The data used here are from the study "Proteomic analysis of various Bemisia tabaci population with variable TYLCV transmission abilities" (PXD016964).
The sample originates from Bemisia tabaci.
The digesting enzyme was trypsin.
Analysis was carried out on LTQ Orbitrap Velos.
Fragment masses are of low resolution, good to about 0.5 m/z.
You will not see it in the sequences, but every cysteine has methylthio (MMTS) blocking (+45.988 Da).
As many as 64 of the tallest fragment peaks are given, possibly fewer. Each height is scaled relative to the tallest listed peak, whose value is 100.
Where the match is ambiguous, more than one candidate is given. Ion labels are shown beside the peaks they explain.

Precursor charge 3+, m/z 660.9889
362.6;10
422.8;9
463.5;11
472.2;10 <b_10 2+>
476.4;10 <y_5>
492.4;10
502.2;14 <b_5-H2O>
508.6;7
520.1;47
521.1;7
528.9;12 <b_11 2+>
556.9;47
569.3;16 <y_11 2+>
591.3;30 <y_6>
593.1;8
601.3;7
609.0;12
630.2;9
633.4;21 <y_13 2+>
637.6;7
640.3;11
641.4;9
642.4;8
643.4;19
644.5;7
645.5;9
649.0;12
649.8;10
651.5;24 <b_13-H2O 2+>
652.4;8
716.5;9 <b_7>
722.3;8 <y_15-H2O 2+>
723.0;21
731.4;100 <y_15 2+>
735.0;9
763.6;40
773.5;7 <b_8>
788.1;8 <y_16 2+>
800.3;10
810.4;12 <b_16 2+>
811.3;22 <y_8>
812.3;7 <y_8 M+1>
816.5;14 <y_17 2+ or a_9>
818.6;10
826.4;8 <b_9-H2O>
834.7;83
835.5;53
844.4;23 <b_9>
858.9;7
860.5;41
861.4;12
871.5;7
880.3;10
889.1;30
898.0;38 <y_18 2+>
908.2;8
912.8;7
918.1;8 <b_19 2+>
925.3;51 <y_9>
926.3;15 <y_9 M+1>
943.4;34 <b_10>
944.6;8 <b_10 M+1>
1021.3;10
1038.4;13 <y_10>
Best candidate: VSYGLPVGAVINCADNTGGK - 99%
Modified residues: only the fixed ones
Theoretical neutral mass: 1979.9445 Da
Precursor error: +0.2 ppm
Share of listed intensity explained: 45%
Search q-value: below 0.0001
Order not fixed by the main ion series: V1-S2, Y3-G4, P6-V7, C13-A14, T17-G19